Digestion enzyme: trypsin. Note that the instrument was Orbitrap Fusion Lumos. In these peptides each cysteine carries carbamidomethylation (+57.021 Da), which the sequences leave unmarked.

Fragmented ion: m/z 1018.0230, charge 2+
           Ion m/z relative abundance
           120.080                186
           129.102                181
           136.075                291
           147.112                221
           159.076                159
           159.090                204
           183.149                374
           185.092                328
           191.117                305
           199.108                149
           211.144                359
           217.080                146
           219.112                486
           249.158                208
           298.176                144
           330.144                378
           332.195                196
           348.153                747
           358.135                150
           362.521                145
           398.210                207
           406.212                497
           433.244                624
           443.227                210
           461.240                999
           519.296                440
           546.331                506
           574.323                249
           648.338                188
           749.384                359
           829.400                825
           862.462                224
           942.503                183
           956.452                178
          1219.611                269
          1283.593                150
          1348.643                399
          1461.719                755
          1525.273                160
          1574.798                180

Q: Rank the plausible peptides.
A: LPSYILENNELTELCVK
Estimated probability: 0.99

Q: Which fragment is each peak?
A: y1 +K = 147.112 | y3 +CV = 406.212 | y4 +L = 519.296 | y5 +E = 648.338 | y6 +T = 749.384 | y7 +L = 862.462 | y11 = 1348.643 | y12 +L = 1461.719 | y13 +I = 1574.798 | b2 +LP = 211.144 | b3 +S = 298.176 | b4 +Y = 461.240 | b5 +I = 574.323 | y1-18 = 129.102 | b4-18 = 443.227 | a2 = 183.149 | a4 = 433.244 | a5 = 546.331 | int. PS = 185.092 | int. PSY-18 = 330.144 | int. PSY = 348.153 | int. ENN = 358.135 | imm. Y = 136.075

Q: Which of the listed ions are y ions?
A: y1, y3, y4, y5, y6, y7, y11, y12 and y13.

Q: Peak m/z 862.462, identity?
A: At m/z 862.462 the ion is y7, which denotes the last 7 residues (LTELCVK), charge 1+.